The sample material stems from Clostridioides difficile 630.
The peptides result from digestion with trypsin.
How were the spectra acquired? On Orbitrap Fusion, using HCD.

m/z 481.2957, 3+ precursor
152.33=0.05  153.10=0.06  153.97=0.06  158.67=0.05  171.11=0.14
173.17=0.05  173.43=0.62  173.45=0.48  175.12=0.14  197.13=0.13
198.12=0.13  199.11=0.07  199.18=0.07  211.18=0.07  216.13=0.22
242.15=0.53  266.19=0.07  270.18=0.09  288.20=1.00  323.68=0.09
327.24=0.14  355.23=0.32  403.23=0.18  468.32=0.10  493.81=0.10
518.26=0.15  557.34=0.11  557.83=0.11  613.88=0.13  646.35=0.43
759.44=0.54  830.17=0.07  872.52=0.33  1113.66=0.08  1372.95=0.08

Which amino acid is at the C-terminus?
Arginine [R].

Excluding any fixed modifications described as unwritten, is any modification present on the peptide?
No reportable modification.

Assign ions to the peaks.
| m/z | ion |
|---|---|
| 175.12 | y(1) +R |
| 288.20 | y(2) +L |
| 403.23 | y(3) +D |
| 518.26 | y(4) +D |
| 646.35 | y(5) +K |
| 323.68 | y(5) 2+ |
| 759.44 | y(6) +I |
| 872.52 | y(7) +L |
| 1113.66 | y(10) +GAL |
| 557.34 | y(10) 2+ |
| 613.88 | y(11) 2+ +I |
| 216.13 | b(2) +SK |
| 198.12 | b(2)-H2O |
| 199.11 | b(2)-NH3 |
| 171.11 | int(IG) |
| 242.15 | int(IGA) |
| 355.23 | int(IGAL) |

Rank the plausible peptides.
SKIGALLIKDDLR
ID confidence: near certain
Alternatives: nothing close

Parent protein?
Phosphate acyltransferase (plsX, Q18B41), residues 257 to 269.

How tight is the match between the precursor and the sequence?
The error is -0.8 ppm relative to the theoretical m/z of 481.2961.

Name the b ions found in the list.
b2.